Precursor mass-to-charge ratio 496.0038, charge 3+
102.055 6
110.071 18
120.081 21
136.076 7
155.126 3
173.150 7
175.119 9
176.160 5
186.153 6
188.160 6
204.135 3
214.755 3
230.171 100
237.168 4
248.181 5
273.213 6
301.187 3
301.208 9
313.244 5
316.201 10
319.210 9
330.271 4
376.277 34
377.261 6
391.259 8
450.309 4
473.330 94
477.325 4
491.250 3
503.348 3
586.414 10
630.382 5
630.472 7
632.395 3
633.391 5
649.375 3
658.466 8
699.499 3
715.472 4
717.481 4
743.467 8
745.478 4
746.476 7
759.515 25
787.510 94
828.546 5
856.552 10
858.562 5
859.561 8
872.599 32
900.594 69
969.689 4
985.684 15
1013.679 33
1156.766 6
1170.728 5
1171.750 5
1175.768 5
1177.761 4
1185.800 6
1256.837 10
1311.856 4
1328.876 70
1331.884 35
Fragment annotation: 376.277 (y1+ +K(+229.16)) | 473.330 (y2+ +P) | 237.168 (y2++) | 586.414 (y3+ +I) | 699.499 (y4+ +I) | 828.546 (y5+ +E) | 1185.800 (y6+ +K(+229.16)) | 301.208 (b1+ +(+229.16)-A) | 658.466 (b2+ +K(+229.16)) | 787.510 (b3+ +E) | 900.594 (b4+ +I) | 1013.679 (b5+ +I) | 273.213 (a1+) | 630.472 (a2+) | 759.515 (a3+) | 872.599 (a4+) | 985.684 (a5+) | 102.055 (imm(E)) | 230.171 (tag ion)
First choice: (+229.16)-AK(+229.16)EIIPK(+229.16) (uncertain, 50%) / (+229.16)-AK(+229.16)EILPK(+229.16) (uncertain, 50%)
Leucine and isoleucine cannot be told apart here.

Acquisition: The sample was obtained from Homo sapiens. Conditions of this sample: strain: iPSC line with NKX2-1 GFP and SFTPC tdTomato reporters; material: iPSC-derived alveolar epithelial type 2 cells; genotype: doxycycline-inducible KRAS G12D in AAVS1; extract: whole proteome; tmt mix: doxycycline vs vehicle. Cleavage enzyme: trypsin. The peptides were measured on Q Exactive HF-X. The peak lists were processed by MaxQuant, which moves fragments of known charge to their 1+ m/z.